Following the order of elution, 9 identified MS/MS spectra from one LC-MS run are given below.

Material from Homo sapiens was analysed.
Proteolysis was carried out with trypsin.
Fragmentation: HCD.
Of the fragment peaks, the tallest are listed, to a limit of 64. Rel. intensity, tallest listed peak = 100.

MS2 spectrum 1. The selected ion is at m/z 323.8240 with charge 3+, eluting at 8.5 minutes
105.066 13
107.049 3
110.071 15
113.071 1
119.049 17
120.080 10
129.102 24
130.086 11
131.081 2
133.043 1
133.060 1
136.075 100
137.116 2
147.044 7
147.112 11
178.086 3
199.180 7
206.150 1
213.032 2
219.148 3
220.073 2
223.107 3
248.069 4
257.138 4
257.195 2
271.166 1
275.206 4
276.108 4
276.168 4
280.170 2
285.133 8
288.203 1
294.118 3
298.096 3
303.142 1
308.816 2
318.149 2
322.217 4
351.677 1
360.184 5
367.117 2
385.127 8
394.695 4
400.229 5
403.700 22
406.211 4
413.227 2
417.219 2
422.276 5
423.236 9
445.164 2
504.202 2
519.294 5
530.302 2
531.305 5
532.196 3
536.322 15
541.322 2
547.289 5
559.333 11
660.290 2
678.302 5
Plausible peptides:
1. YSC[Carbamidomethyl]HFKK: 0.99
Explained peaks:
| m/z | ion |
|---|---|
| 147.112 | y1+ |
| 275.206 | y2+ |
| 422.276 | y3+ |
| 559.333 | y4+ |
| 280.170 | y4++ |
| 360.184 | y5++ |
| 403.700 | y6++ |
| 129.102 | y1-H2O+ |
| 130.086 | y1-NH3+ |
| 257.195 | y2-H2O+ |
| 541.322 | y4-H2O+ |
| 394.695 | y6-H2O++ |
| 223.107 | a2+ |
| 318.149 | p-NH3+++ |
| 220.073 | int. SC[Carbamidomethyl]-CO |
| 248.069 | int. SC[Carbamidomethyl] |
| 257.138 | int. HF-CO |
| 276.168 | int. FK |
| 285.133 | int. HF |
| 298.096 | int. C[Carbamidomethyl]H |
| 367.117 | int. SC[Carbamidomethyl]H-H2O |
| 385.127 | int. SC[Carbamidomethyl]H |
| 413.227 | int. HFK |
| 445.164 | int. C[Carbamidomethyl]HF |
| 532.196 | int. SC[Carbamidomethyl]HF |
| 110.071 | immonium H |
| 120.080 | immonium F |
| 133.043 | immonium C(cam) |
| 136.075 | immonium Y |

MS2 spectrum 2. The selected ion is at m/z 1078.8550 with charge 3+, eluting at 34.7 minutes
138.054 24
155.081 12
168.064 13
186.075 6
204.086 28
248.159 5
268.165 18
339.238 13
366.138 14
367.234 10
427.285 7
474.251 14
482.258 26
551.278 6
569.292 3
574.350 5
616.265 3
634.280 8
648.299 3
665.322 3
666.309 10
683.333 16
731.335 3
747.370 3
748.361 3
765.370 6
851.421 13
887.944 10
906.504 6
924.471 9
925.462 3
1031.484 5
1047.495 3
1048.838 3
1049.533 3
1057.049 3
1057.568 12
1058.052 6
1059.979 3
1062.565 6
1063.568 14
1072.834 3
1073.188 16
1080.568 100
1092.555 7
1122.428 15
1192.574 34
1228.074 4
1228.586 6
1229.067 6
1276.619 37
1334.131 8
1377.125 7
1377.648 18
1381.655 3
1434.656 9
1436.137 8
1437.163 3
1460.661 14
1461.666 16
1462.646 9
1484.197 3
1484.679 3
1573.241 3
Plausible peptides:
1. PGLVDSNPAPPESQEKKPLKPC[Carbamidomethyl]C[Carbamidomethyl]AC[Carbamidomethyl]PETK: 0.90
Explained peaks:
| m/z | ion |
|---|---|
| 248.159 | y2+ |
| 474.251 | y4+ |
| 634.280 | y5+ |
| 1122.428 | y9+ |
| 1460.661 | y12+ |
| 1192.574 | y20++ |
| 1228.074 | y21++ |
| 1276.619 | y22++ |
| 1377.125 | y24++ |
| 1434.656 | y25++ |
| 1484.197 | y26++ |
| 155.081 | b2+ |
| 268.165 | b3+ |
| 367.234 | b4+ |
| 482.258 | b5+ |
| 569.292 | b6+ |
| 683.333 | b7+ |
| 851.421 | b9+ |
| 887.944 | b17++ |
| 1057.049 | b20++ |
| 616.265 | y5-H2O+ |
| 551.278 | b6-H2O+ |
| 665.322 | b7-H2O+ |
| 666.309 | b7-NH3+ |
| 339.238 | a4+ |
| 1072.834 | p-H2O+++ |
| 1073.188 | p-NH3+++ |
| 1228.586 | y21++ 13C |
| 1461.666 | y12+ 13C |

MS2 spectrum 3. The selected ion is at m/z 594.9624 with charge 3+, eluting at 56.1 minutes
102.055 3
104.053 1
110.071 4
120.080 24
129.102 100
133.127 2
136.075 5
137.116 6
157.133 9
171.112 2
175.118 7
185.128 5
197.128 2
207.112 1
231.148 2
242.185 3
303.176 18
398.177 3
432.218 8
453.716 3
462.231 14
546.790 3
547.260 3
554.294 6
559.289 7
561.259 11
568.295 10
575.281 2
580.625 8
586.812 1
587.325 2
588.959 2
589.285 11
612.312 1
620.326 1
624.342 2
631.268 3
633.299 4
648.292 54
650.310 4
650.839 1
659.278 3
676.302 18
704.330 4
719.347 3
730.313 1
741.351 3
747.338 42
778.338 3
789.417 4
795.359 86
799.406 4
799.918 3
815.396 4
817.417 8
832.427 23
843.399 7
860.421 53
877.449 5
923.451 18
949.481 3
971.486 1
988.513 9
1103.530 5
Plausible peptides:
1. [Carbamyl]-AFREEAIKFSEEQR: 0.99
Explained peaks:
| m/z | ion |
|---|---|
| 175.118 | y1+ |
| 303.176 | y2+ |
| 432.218 | y3+ |
| 561.259 | y4+ |
| 648.292 | y5+ |
| 795.359 | y6+ |
| 923.451 | y7+ |
| 462.231 | y7++ |
| 554.294 | y9++ |
| 547.260 | b4+ |
| 676.302 | b5+ |
| 747.338 | b6+ |
| 860.421 | b7+ |
| 988.513 | b8+ |
| 568.295 | b9++ |
| 631.268 | y5-NH3+ |
| 778.338 | y6-NH3+ |
| 453.716 | y7-NH3++ |
| 659.278 | b5-NH3+ |
| 730.313 | b6-NH3+ |
| 843.399 | b7-NH3+ |
| 971.486 | b8-NH3+ |
| 559.289 | b9-H2O++ |
| 719.347 | a6+ |
| 832.427 | a7+ |
| 588.959 | p-H2O+++ |
| 589.285 | p-NH3+++ |
| 157.133 | int. AI-CO |
| 185.128 | int. AI |
| 242.185 | int. IK |
| 102.055 | immonium E |
| 120.080 | immonium F |

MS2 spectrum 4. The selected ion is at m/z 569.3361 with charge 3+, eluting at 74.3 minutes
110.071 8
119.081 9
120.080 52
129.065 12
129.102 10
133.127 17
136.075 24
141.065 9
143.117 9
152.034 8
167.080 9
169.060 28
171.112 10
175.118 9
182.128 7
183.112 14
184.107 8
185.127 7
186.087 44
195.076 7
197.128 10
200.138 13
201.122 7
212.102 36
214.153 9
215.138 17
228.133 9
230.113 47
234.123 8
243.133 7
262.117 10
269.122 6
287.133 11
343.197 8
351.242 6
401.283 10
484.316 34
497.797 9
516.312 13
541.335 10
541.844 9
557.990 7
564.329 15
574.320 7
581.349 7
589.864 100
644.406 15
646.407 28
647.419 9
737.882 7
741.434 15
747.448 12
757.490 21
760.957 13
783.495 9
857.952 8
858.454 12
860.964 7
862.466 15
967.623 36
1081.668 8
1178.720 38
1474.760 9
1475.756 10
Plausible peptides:
1. GQTQIPNPLLKDILR: 0.99
Explained peaks:
| m/z | ion |
|---|---|
| 175.118 | y1+ |
| 401.283 | y3+ |
| 516.312 | y4+ |
| 644.406 | y5+ |
| 757.490 | y6+ |
| 967.623 | y8+ |
| 484.316 | y8++ |
| 1081.668 | y9+ |
| 541.335 | y9++ |
| 1178.720 | y10+ |
| 589.864 | y10++ |
| 646.407 | y11++ |
| 760.957 | y13++ |
| 186.087 | b2+ |
| 287.133 | b3+ |
| 581.349 | y10-NH3++ |
| 169.060 | b2-NH3+ |
| 269.122 | b3-H2O+ |
| 184.107 | int. PN-CO |
| 212.102 | int. PN |
| 230.113 | int. QT |
| 343.197 | int. TQI |

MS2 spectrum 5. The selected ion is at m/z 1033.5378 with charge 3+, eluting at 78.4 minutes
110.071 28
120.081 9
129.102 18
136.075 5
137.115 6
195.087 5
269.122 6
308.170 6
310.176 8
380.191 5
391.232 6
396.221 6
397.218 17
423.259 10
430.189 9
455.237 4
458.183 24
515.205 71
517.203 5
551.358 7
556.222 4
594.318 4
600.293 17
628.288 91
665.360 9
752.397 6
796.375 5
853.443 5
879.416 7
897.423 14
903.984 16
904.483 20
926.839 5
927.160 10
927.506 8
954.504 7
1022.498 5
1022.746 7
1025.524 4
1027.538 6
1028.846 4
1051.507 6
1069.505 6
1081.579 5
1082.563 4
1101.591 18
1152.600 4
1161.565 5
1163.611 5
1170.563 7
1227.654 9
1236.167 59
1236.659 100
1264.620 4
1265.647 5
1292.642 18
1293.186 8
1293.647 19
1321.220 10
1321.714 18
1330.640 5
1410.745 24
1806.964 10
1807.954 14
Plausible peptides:
1. [Acetyl]-MFHGIPATPGIGAPGNKPELYEEVKLYK: 0.90
Explained peaks:
| m/z | ion |
|---|---|
| 310.176 | y2+ |
| 423.259 | y3+ |
| 551.358 | y4+ |
| 1410.745 | y11+ |
| 1806.964 | y15+ |
| 903.984 | y15++ |
| 1101.591 | y20++ |
| 1236.167 | y23++ |
| 1321.220 | y25++ |
| 458.183 | b3+ |
| 515.205 | b4+ |
| 628.288 | b5+ |
| 796.375 | b7+ |
| 897.423 | b8+ |
| 1051.507 | b10+ |
| 1292.642 | b13+ |
| 129.102 | y1-H2O+ |
| 1227.654 | y23-NH3++ |
| 879.416 | b8-H2O+ |
| 430.189 | a3+ |
| 600.293 | a5+ |
| 1027.538 | p-H2O+++ |
| 195.087 | int. HG |
| 269.122 | int. PGN |
| 308.170 | int. HGI |
| 396.221 | int. PGIGA |
| 397.218 | int. PGNK |
| 455.237 | int. FHGI |
| 110.071 | immonium H |
| 120.081 | immonium F |
| 136.075 | immonium Y |
| 904.483 | y15++ 13C |
| 1236.659 | y23++ 13C |
| 1293.647 | b13+ 13C |
| 1321.714 | y25++ 13C |
| 1807.954 | y15+ 13C |

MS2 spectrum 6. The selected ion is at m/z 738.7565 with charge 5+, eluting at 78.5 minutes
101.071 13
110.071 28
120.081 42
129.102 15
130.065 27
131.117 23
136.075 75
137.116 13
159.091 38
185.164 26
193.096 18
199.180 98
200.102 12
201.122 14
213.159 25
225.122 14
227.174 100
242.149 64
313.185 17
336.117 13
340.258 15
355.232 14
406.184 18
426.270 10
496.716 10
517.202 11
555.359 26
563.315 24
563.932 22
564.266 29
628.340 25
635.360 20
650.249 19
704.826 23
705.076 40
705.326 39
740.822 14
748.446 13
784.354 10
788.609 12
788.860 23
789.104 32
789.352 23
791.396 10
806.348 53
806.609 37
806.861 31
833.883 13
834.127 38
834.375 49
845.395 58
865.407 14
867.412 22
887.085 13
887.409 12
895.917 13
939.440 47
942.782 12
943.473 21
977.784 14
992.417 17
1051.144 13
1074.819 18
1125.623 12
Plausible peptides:
1. LLLQAGYDPELRDGDGWTPLHAAAHWGVEDAC[Carbamidomethyl]R: 0.90
Explained peaks:
| m/z | ion |
|---|---|
| 406.184 | y3+ |
| 650.249 | y5+ |
| 806.348 | y7+ |
| 992.417 | y8+ |
| 496.716 | y8++ |
| 845.395 | y15++ |
| 563.932 | y15+++ |
| 895.917 | y16++ |
| 939.440 | y25+++ |
| 977.784 | y26+++ |
| 1051.144 | y28+++ |
| 1074.819 | y29+++ |
| 227.174 | b2+ |
| 340.258 | b3+ |
| 887.409 | y16-NH3++ |
| 199.180 | a2+ |
| 200.102 | int. QA |
| 242.149 | int. LQ |
| 313.185 | int. LQA |
| 336.117 | int. GYD |
| 355.232 | int. LLQ |
| 426.270 | int. LLQA |
| 101.071 | immonium Q |
| 110.071 | immonium H |
| 136.075 | immonium Y |
| 159.091 | immonium W |
| 564.266 | y15+++ 13C |

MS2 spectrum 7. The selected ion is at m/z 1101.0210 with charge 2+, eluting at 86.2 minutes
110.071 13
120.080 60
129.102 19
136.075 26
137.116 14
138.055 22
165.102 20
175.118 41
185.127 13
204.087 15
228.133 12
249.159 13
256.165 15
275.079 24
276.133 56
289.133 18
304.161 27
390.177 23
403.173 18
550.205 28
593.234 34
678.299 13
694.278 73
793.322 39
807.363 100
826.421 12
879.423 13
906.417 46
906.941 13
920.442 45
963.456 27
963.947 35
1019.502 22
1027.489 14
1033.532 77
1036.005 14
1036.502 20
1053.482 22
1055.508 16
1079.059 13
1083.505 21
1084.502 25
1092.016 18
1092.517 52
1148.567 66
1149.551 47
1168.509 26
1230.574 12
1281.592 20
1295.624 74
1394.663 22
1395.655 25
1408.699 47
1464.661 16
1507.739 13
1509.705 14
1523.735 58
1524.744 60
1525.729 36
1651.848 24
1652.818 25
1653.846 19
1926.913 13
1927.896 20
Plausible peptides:
1. FQNC[Carbamidomethyl]KDLFDLILTC[Carbamidomethyl]EER: 0.99
Explained peaks:
| m/z | ion |
|---|---|
| 175.118 | y1+ |
| 304.161 | y2+ |
| 593.234 | y4+ |
| 694.278 | y5+ |
| 807.363 | y6+ |
| 920.442 | y7+ |
| 1033.532 | y8+ |
| 1148.567 | y9+ |
| 1295.624 | y10+ |
| 1408.699 | y11+ |
| 1523.735 | y12+ |
| 1651.848 | y13+ |
| 826.421 | y13++ |
| 963.456 | y15++ |
| 1027.489 | y16++ |
| 276.133 | b2+ |
| 390.177 | b3+ |
| 550.205 | b4+ |
| 678.299 | b5+ |
| 793.322 | b6+ |
| 906.417 | b7+ |
| 1053.482 | b8+ |
| 1168.509 | b9+ |
| 1281.592 | b10+ |
| 1394.663 | b11+ |
| 1507.739 | b12+ |
| 1092.016 | p-H2O++ |
| 1092.517 | p-NH3++ |
| 275.079 | int. NC[Carbamidomethyl] |
| 289.133 | int. C[Carbamidomethyl]K |
| 403.173 | int. NC[Carbamidomethyl]K |
| 120.080 | immonium F |
| 1395.655 | b11+ 13C |
| 1524.744 | y12+ 13C |

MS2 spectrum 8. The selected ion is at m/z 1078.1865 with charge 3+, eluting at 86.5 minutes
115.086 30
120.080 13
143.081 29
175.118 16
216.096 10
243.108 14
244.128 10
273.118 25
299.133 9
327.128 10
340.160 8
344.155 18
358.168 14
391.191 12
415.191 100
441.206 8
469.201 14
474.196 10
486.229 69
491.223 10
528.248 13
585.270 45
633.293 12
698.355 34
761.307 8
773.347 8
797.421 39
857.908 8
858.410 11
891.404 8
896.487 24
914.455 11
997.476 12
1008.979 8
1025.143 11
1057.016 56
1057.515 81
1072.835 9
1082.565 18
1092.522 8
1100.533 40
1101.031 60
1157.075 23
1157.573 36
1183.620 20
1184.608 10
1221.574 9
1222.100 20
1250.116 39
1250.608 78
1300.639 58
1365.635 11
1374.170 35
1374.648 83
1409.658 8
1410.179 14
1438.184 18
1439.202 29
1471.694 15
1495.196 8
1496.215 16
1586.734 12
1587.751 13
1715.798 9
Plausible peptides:
1. [Carbamyl]-VTNGAFTGEISPGMIKDC[Carbamidomethyl]GATWVVLGHSER: 0.99
Explained peaks:
| m/z | ion |
|---|---|
| 175.118 | y1+ |
| 391.191 | y3+ |
| 528.248 | y4+ |
| 585.270 | y5+ |
| 698.355 | y6+ |
| 797.421 | y7+ |
| 896.487 | y8+ |
| 1082.565 | y9+ |
| 1183.620 | y10+ |
| 1471.694 | y13+ |
| 1586.734 | y14+ |
| 857.908 | y15++ |
| 914.455 | y16++ |
| 1057.016 | y19++ |
| 1100.533 | y20++ |
| 1157.075 | y21++ |
| 1221.574 | y22++ |
| 1250.116 | y23++ |
| 1300.639 | y24++ |
| 1374.170 | y25++ |
| 1409.658 | y26++ |
| 1438.184 | y27++ |
| 1495.196 | y28++ |
| 143.081 | b1+ |
| 244.128 | b2+ |
| 358.168 | b3+ |
| 415.191 | b4+ |
| 486.229 | b5+ |
| 633.293 | b6+ |
| 1365.635 | y25-NH3++ |
| 340.160 | b3-H2O+ |
| 469.201 | b5-NH3+ |
| 773.347 | b8-H2O+ |
| 115.086 | a1+ |
| 216.096 | int. TN |
| 243.108 | int. NGA |
| 273.118 | int. TNG |
| 344.155 | int. TNGA |
| 120.080 | immonium F |
| 858.410 | y15++ 13C |
| 1057.515 | y19++ 13C |
| 1101.031 | y20++ 13C |
| 1157.573 | y21++ 13C |
| 1250.608 | y23++ 13C |
| 1587.751 | y14+ 13C |

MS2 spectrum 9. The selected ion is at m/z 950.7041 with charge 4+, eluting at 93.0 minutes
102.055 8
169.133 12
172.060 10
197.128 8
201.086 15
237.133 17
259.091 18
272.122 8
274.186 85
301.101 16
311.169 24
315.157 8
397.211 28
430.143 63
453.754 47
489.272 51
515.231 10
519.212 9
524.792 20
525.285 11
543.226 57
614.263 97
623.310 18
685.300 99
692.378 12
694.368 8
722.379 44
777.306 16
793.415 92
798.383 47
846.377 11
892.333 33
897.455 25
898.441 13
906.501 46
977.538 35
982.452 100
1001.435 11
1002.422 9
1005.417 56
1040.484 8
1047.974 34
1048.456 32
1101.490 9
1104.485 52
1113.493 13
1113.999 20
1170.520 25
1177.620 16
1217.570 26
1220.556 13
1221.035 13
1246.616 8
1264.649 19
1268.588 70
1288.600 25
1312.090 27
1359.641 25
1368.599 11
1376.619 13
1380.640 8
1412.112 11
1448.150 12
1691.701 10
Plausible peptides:
1. VHLDSAVALAAESPVNMMPWQGDTNNMIDRFDVR: 0.90
Explained peaks:
| m/z | ion |
|---|---|
| 274.186 | y2+ |
| 692.378 | y5+ |
| 982.452 | y16++ |
| 1047.974 | y17++ |
| 1113.493 | y18++ |
| 1170.520 | y19++ |
| 1312.090 | y22++ |
| 1376.619 | y23++ |
| 237.133 | b2+ |
| 623.310 | b6+ |
| 722.379 | b7+ |
| 793.415 | b8+ |
| 397.211 | b8++ |
| 906.501 | b9+ |
| 453.754 | b9++ |
| 977.538 | b10+ |
| 489.272 | b10++ |
| 524.792 | b11++ |
| 1177.620 | b12+ |
| 1264.649 | b13+ |
| 1104.485 | y18-H2O++ |
| 169.133 | int. PV-CO |
| 197.128 | int. PV |
| 201.086 | int. AE |
| 272.122 | int. AAE |
| 311.169 | int. PVN |
| 102.055 | immonium E |
| 1113.999 | y18++ 13C |